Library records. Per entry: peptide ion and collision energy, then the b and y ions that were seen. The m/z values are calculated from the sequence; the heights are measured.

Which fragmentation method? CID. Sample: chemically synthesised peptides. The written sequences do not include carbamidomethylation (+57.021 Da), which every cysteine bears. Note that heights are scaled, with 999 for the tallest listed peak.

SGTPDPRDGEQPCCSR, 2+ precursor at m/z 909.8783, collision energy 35
262.151 ... 1 = y2
422.182 ... 1 = y3
497.197 ... 1 = y8(2+)
506.720 ... 1 = b10(2+)
554.711 ... 1 = y9(2+)
555.241 ... 14 = b6
582.212 ... 1 = y4
619.276 ... 3 = b12(2+)
632.761 ... 5 = y10(2+)
679.265 ... 10 = y5
681.288 ... 999 = y11(2+)
699.291 ... 1 = b13(2+)
787.328 ... 2 = y13(2+)
807.324 ... 20 = y6
826.369 ... 24 = b8
837.852 ... 5 = y14(2+)
883.390 ... 9 = b9
936.366 ... 1 = y7
993.388 ... 53 = y8
1012.433 ... 14 = b10
1108.415 ... 14 = y9
1140.492 ... 4 = b11
1361.568 ... 1 = y11
1397.575 ... 1 = b13
1644.638 ... 2 = b15

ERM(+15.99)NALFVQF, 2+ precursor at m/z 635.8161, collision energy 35
286.151 ... 19 = b2
294.145 ... 367 = y2
366.179 ... 3 = b6(2+)
393.213 ... 215 = y3
433.186 ... 26 = b3
439.713 ... 67 = b7(2+)
489.247 ... 489 = b8(2+)
540.282 ... 371 = y4
547.229 ... 26 = b4
553.277 ... 999 = b9(2+)
571.295 ... 6 = y9(2+)
618.266 ... 243 = b5
653.366 ... 71 = y5
724.403 ... 13 = y6
731.350 ... 512 = b6
838.446 ... 11 = y7
878.419 ... 468 = b7
977.487 ... 719 = b8
985.481 ... 19 = y8
1105.546 ... 33 = b9

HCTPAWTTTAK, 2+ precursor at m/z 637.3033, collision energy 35
218.150 ... 33 = y2
261.150 ... 1 = y5(2+)
284.121 ... 2 = b5(2+)
298.097 ... 414 = b2
319.198 ... 23 = y3
354.190 ... 2 = y6(2+)
377.160 ... 11 = b6(2+)
399.145 ... 104 = b3
420.245 ... 46 = y4
427.684 ... 37 = b7(2+)
438.235 ... 30 = y8(2+)
478.208 ... 3 = b8(2+)
488.759 ... 10 = y9(2+)
496.197 ... 4 = b4
521.293 ... 100 = y5
528.732 ... 5 = b9(2+)
567.234 ... 38 = b5
568.774 ... 83 = y10(2+)
707.372 ... 72 = y6
753.314 ... 83 = b6
778.409 ... 31 = y7
854.361 ... 42 = b7
875.462 ... 999 = y8
955.409 ... 23 = b8
976.510 ... 979 = y9
1056.457 ... 35 = b9
1127.494 ... 82 = b10
1136.541 ... 476 = y10

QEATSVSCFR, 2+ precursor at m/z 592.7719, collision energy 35
175.119 ... 11 = y1
258.108 ... 63 = b2
322.187 ... 67 = y2
329.146 ... 48 = b3
334.663 ... 1 = y5(2+)
378.179 ... 3 = y6(2+)
428.703 ... 64 = y7(2+)
430.193 ... 38 = b4
464.221 ... 195 = y8(2+)
482.218 ... 330 = y3
517.225 ... 16 = b5
528.743 ... 12 = y9(2+)
569.250 ... 999 = y4
616.294 ... 30 = b6
668.318 ... 298 = y5
703.326 ... 12 = b7
755.350 ... 490 = y6
856.398 ... 160 = y7
863.356 ... 4 = b8
927.435 ... 211 = y8
1010.425 ... 7 = b9
1056.478 ... 12 = y9

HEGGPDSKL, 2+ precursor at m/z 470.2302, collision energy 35
191.079 ... 1 = b4(2+)
260.197 ... 62 = y2
267.109 ... 362 = b2
280.158 ... 2 = y5(2+)
297.119 ... 2 = b6(2+)
308.669 ... 7 = y6(2+)
324.130 ... 21 = b3
340.635 ... 7 = b7(2+)
347.229 ... 739 = y3
381.152 ... 76 = b4
401.701 ... 5 = y8(2+)
404.683 ... 138 = b8(2+)
462.256 ... 42 = y4
478.204 ... 7 = b5
559.309 ... 23 = y5
593.231 ... 999 = b6
616.330 ... 28 = y6
673.352 ... 432 = y7
680.263 ... 354 = b7
802.394 ... 166 = y8
808.358 ... 116 = b8

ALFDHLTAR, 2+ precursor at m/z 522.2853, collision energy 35
175.119 ... 31 = y1
185.128 ... 94 = b2
246.156 ... 31 = y2
299.177 ... 170 = y5(2+)
332.197 ... 21 = b3
347.204 ... 220 = y3
349.187 ... 1 = b6(2+)
356.690 ... 76 = y6(2+)
430.225 ... 999 = y7(2+)
435.229 ... 7 = b8(2+)
447.224 ... 59 = b4
460.288 ... 219 = y4
486.767 ... 218 = y8(2+)
584.283 ... 107 = b5
597.347 ... 359 = y5
697.367 ... 123 = b6
712.374 ... 336 = y6
798.414 ... 45 = b7
859.442 ... 460 = y7
869.452 ... 30 = b8
972.526 ... 3 = y8

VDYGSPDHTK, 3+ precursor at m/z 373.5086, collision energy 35
147.113 ... 2 = y1
193.113 ... 7 = y3(2+)
215.103 ... 212 = b2
248.160 ... 13 = y2
250.627 ... 1 = y4(2+)
299.153 ... 73 = y5(2+)
342.669 ... 35 = y6(2+)
371.180 ... 1 = y7(2+)
378.166 ... 2 = b3
385.219 ... 9 = y3
435.187 ... 17 = b4
436.183 ... 5 = b8(2+)
452.712 ... 999 = y8(2+)
486.707 ... 2 = b9(2+)
500.246 ... 7 = y4
510.225 ... 487 = y9(2+)
522.219 ... 6 = b5
597.299 ... 54 = y5
684.331 ... 13 = y6
734.299 ... 1 = b7
741.353 ... 23 = y7

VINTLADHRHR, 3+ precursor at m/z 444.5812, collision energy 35
175.119 ... 5 = y1
213.160 ... 72 = b2
234.643 ... 1 = y3(2+)
303.173 ... 85 = y4(2+)
312.178 ... 2 = y2
327.203 ... 13 = b3
360.686 ... 6 = y5(2+)
396.205 ... 45 = y6(2+)
428.250 ... 10 = b4
432.732 ... 18 = b8(2+)
452.747 ... 29 = y7(2+)
503.270 ... 80 = y8(2+)
510.783 ... 1 = b9(2+)
541.334 ... 10 = b5
560.292 ... 999 = y9(2+)
579.312 ... 13 = b10(2+)
605.338 ... 13 = y4
612.372 ... 1 = b6
616.834 ... 48 = y10(2+)
720.365 ... 1 = y5
727.398 ... 11 = b7
791.402 ... 1 = y6